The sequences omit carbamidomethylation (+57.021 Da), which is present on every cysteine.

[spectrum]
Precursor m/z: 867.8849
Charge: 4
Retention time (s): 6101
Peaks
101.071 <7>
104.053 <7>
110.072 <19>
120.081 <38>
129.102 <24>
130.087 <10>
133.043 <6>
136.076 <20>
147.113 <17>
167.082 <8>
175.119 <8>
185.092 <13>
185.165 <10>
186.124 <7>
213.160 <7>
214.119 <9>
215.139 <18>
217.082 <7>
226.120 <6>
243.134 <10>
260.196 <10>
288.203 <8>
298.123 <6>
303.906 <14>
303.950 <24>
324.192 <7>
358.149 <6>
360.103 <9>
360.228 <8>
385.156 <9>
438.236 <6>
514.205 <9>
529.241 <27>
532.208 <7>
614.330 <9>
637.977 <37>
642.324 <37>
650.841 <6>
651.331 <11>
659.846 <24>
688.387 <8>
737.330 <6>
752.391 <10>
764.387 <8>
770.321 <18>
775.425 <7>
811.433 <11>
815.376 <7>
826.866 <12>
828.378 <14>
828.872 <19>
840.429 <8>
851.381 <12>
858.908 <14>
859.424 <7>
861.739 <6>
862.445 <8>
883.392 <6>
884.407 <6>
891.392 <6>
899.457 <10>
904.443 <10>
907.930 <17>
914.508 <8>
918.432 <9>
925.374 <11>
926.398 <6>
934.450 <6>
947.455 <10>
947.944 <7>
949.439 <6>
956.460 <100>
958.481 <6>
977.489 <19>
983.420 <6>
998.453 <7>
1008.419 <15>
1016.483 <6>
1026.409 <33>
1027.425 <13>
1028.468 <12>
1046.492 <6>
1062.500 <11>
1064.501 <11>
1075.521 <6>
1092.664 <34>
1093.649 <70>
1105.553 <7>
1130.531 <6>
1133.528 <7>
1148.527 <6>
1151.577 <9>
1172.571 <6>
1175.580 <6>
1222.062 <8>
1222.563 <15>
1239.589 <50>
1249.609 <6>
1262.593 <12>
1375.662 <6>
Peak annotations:
147.113  y1 +K
260.196  y2 +L
907.930  y15²⁺
956.460  y16²⁺ +P
637.977  y16³⁺
1064.501  y18²⁺ +SE
1222.062  y21²⁺ +PSM
358.149  b3 +GYH
925.374  b7
1026.409  b8 +T
129.102  y1-H2O
130.087  y1-NH3
947.455  y16-H2O²⁺
947.944  y16-NH3²⁺
1008.419  b8-H2O
770.321  b13-H2O²⁺
532.208  int(PSMSE)
104.053  immonium M
110.072  immonium H
133.043  immonium C(cam)
136.076  immonium Y
1222.563  y21²⁺ M+1
Call: GYHMYCLTPSMSEPPEGSWSCHLCLDLLK, 90%
Explained intensity: 31%
Bonds covered: 8 of 28
Neutral mass: 3467.510 Da
Order not shown by the fragments: G1-H3, M4-L7, P9-M11, S12-E13, P15-L27

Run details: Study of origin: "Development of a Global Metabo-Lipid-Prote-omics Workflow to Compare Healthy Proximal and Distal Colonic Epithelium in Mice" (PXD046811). The sample analysed here came from Mus musculus. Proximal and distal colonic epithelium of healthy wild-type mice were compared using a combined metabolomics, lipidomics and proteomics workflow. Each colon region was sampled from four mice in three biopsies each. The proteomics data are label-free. The sample: genotype: wild type; health: healthy. The protease here was trypsin. Acquisition details: instrument Q Exactive HF-X, fragmentation HCD.